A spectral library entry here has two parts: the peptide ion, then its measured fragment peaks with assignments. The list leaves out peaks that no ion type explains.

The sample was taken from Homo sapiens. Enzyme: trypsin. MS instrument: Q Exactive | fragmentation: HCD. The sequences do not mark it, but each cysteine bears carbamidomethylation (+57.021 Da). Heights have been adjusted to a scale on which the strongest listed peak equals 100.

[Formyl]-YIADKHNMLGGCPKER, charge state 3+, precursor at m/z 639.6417
133.0437 3 immonium C(cam)
136.0758 12 immonium Y
164.0704 1 a(1)
175.1194 15 y(1)
218.0958 3 int. NM-28
226.1562 5 int. PK
244.1301 2 int. DK
246.0909 2 int. NM
252.1104 7 int. HN
265.1589 7 y(4)(2+)
277.1556 10 a(2)
287.1377 1 b(2)-18
304.1618 4 y(2)
305.1497 22 b(2)
345.1755 2 y(5)(2+)
376.1876 5 b(3)
378.6899 6 b(6)(2+)
402.1957 6 y(7)(2+)
432.2568 3 y(3)
435.7093 37 b(7)(2+)
452.2256 3 int. ADKH
458.7386 7 y(8)(2+)
495.2303 2 int. DKHN
496.2338 3 int. HNML
501.2313 5 b(8)(2+)
511.2457 1 int. KHNM
512.2817 4 y(4)-17
514.5803 1 y(13)(3+)
524.2538 2 y(9)(2+)
529.3111 40 y(4)
538.2635 4 y(14)(3+)
581.2802 4 y(10)(2+)
633.9692 1 prec-17(3+)
649.8101 24 y(11)(2+)
689.3436 7 y(5)
705.3368 1 y(12)-17(2+)
713.8557 9 y(12)(2+)
728.3708 1 a(6)
738.3616 15 b(6)-18
746.3634 15 y(6)
756.3662 4 b(6)
762.8600 1 y(13)-17(2+)
771.3721 8 y(13)(2+)
771.8746 9 y(13)(2+) M+1
786.3591 7 y(7)-17
798.3770 9 b(14)-18(2+)
803.3848 100 y(7)
806.8901 22 y(14)(2+)
853.3881 1 b(7)-17
863.4234 1 y(15)(2+)
870.4099 8 b(7)
899.4434 2 y(8)-17
916.4691 44 y(8)
1001.4564 5 b(8)
1047.5112 15 y(9)
1144.5243 2 y(10)-17
1161.5544 20 y(10)
1298.6075 4 y(11)
ID confidence: 85%

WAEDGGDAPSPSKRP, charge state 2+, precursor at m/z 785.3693
159.0918 46 immonium W
230.0774 3 int. DGG
230.1297 32 a(2)
258.1244 43 b(2)
272.1727 12 y(2)
345.1044 3 int. DGGD
387.1665 14 b(3)
420.2389 9 y(8)(2+)
497.2696 3 int. PSPSK
502.1984 16 b(4)
534.7763 12 y(11)(2+)
584.3530 30 y(5)
592.2928 10 y(12)(2+)
647.8107 11 y(13)-18(2+)
653.3740 4 y(6)-18
656.8104 18 y(13)(2+)
657.3080 21 y(13)(2+) M+1
671.3851 13 y(6)
692.3247 25 y(14)(2+)
727.8330 11 b(14)(2+)
731.2655 12 b(7)
751.4081 3 y(7)-17
768.4381 100 y(7)
776.3705 5 prec-18(2+)
776.8602 29 prec-17(2+)
839.4743 73 y(8)
954.5010 13 y(9)
1011.5230 15 y(10)
1068.5375 45 y(11)
1183.5715 38 y(12)
1294.6102 5 y(13)-18
1312.6195 35 y(13)
ID confidence: 99%

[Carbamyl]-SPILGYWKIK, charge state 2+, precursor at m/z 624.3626
103.0510 2 a(1)
129.1027 49 y(1)-18
130.0867 15 y(1)-17
131.0453 2 b(1)
136.0759 15 immonium Y
143.1180 4 int. LG-28
147.1132 25 y(1)
159.0920 31 immonium W
171.1127 2 int. LG
183.1497 98 int. PI-28
199.1809 5 int. IL-28
210.0878 55 b(2)-18
211.1446 49 int. PI
227.1770 2 int. IL
228.0984 29 b(2)
242.1868 6 y(2)-18
260.1971 18 y(2)
313.1878 19 a(3)
315.1819 33 int. WK
322.1565 1 int. YW-28
324.2278 11 int. PIL
334.1767 10 int. LGY
341.1827 29 b(3)
350.1510 6 int. YW
370.2837 2 y(3)-18
381.2506 2 int. PILG
388.2942 23 y(3)
407.1716 16 int. GYW
428.2661 4 int. WKI
447.2635 1 int. ILGY
454.2722 8 b(4)
478.2456 1 int. YWK
510.8162 2 y(8)(2+)
511.2941 2 b(5)
520.2583 13 int. LGYW
535.2661 7 int. GYWK
544.3154 4 int. PILGY
559.3431 30 y(9)(2+)
574.3761 18 y(4)
591.3290 2 int. YWKI
615.8450 2 prec-17(2+)
730.3942 4 int. PILGYW
737.4381 13 y(5)
794.4589 89 y(6)
890.5191 2 y(7)-17
907.5428 100 y(7)
1020.6285 24 y(8)
1117.6718 1 y(9)
ID confidence: 90%